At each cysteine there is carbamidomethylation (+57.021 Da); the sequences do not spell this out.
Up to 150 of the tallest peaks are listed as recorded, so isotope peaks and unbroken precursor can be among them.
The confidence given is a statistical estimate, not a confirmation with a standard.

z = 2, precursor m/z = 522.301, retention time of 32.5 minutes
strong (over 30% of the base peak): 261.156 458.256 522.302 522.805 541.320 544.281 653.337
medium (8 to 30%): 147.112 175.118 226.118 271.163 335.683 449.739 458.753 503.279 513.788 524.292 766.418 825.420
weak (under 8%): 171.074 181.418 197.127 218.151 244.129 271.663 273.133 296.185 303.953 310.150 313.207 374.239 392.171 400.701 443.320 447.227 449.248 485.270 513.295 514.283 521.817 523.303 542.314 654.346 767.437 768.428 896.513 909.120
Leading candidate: RRIDEINK (confidence 0.99)
Chemical formula: C43H78N16O14
Monoisotopic mass: 1042.5883 Da
Intensity explained: 61%
Bonds covered: 5 of 7
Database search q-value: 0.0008
Protein match: Structural maintenance of chromosomes protein 1A (SMC1A, Q14683)
Protein's organism: Homo sapiens
Precursor neutral mass: 1042.587 Da
Ion assignments:
- 147.112: y1
- 261.156: y2
- 374.239: y3
- 503.279: y4
- 313.207: b2
- 541.320: b4
- 271.163: b4 2+
- 335.683: b5 2+
- 449.248: b7 2+
- 244.129: y2-NH3
- 485.270: y4-H2O
- 296.185: b2-NH3
- 524.292: b4-NH3
- 653.337: b5-NH3
- 766.418: b6-NH3
- 513.295: p-H2O 2+
- 513.788: p-NH3 2+
- 522.302: p 2+
- 271.663: b4 2+ 13C
- 522.805: p 2+ 13C
- 523.303: p 2+ 13C2

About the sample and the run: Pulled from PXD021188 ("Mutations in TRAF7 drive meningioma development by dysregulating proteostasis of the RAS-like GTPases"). The biological material was derived from Homo sapiens. Conditions of this sample: material: primary meningeal cells; extract: tryptic digest, total proteome. Proteins were digested with trypsin. The instrument used was Q Exactive HF.